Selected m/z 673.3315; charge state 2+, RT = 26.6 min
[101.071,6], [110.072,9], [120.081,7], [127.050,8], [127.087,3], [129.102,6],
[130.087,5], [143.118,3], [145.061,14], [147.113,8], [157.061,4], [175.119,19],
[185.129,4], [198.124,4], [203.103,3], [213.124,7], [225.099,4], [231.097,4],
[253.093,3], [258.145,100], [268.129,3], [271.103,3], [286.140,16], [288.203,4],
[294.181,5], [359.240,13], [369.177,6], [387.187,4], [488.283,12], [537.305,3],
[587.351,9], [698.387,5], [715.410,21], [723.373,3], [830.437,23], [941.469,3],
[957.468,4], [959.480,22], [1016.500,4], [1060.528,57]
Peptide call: [Carbamidomethyl]-DLTEDQVEAIR
ID confidence: 55%
Other contenders: D[Carbamidomethyl]LTEDQVEAIR, probability 10%
Same sequence; the site is what is uncertain.
Identified fragments (top candidate): {"101.071": "immonium Q", "145.061": "a1", "175.119": "y1", "185.129": "int(AI)", "203.103": "int(TE-CO)", "231.097": "int(TE)", "258.145": "a2", "268.129": "b2-H2O", "286.140": "b2", "288.203": "y2", "294.181": "y5^2+", "359.240": "y3", "369.177": "b3-H2O", "387.187": "b3", "488.283": "y4", "587.351": "y5", "698.387": "y6-NH3", "715.410": "y6", "830.437": "y7", "941.469": "y8-H2O", "959.480": "y8", "1060.528": "y9"}

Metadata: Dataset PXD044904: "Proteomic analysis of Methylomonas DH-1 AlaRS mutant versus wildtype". Origin (species): Methylomonas sp. Conditions of this sample: strain: DH-1; material: cells; medium: nitrate mineral salts medium with 20% methane. For digestion, trypsin was used. The instrument was Q Exactive Plus, and the fragmentation method was HCD.